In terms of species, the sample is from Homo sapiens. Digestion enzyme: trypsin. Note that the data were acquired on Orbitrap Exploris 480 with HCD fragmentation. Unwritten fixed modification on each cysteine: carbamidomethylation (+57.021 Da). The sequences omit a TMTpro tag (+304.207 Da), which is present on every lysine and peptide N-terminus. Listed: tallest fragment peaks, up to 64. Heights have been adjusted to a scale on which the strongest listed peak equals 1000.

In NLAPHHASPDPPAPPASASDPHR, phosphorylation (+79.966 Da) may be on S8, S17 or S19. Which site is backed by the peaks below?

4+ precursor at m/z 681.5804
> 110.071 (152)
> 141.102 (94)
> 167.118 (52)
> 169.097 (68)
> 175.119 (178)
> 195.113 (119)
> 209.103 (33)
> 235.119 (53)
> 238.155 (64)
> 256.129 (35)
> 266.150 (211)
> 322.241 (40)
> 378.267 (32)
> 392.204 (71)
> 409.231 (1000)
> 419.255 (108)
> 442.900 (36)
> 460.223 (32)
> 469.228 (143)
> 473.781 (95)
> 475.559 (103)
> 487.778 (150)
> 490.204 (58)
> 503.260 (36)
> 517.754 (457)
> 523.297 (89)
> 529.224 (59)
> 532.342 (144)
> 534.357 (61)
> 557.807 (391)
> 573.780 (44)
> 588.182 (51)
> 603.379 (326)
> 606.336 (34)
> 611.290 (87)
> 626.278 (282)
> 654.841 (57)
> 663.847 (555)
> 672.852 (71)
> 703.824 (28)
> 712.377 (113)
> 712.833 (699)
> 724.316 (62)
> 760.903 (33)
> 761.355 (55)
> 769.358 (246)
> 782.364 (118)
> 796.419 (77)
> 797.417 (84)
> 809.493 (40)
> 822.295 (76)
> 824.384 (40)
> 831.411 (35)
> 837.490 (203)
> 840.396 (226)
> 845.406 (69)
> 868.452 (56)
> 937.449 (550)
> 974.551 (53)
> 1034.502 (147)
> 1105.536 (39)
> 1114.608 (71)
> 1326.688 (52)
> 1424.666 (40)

The modification is assigned to S8: NLAPHHAS(+79.97)PDPPAPPASASDPHR. Supporting ion data: y10^2+ at 517.754, b10^2+ at 712.833 and y9 at 937.449. Fit: S8, not S17. Take y10^2+ at 517.754, b10^2+ at 712.833 and y9 at 937.449: this evidence fits S8 and not S19.

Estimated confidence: 99%
What each peak is: y1 = 175.12; y3 = 409.23; y5 = 611.29; y7 = 769.36; y8 = 840.40; y9 = 937.45; y9^2+ = 469.23; y10 = 1034.50; y10^2+ = 517.75; y11 = 1105.54; b1 = 419.26; b2 = 532.34; b3 = 603.38; b5 = 837.49; b6 = 974.55; b6^2+ = 487.78; b7^2+ = 523.30; b10 = 1424.67; b10^2+ = 712.83; b10^3+ = 475.56; b11^2+ = 761.36; b13^2+ = 845.41; y3-NH3 = 392.20; y9-H2O^2+ = 460.22; b8-H3PO4 = 1114.61; b8-H3PO4^2+ = 557.81; b9-H3PO4^2+ = 606.34; b10-H3PO4 = 1326.69; b10-H3PO4^2+ = 663.85; b10-H2O^2+ = 703.82; b11-H3PO4^2+ = 712.38; b12-H3PO4^2+ = 760.90; b13-H3PO4^2+ = 796.42; a5 = 809.49; internal-AP-CO = 141.10; internal-PP-CO = 167.12; internal-AP = 169.10; internal-PP = 195.11; internal-HA = 209.10; internal-PH = 235.12; internal-PAS = 256.13; internal-PPA = 266.15; internal-PASASD = 529.22; imm. H = 110.07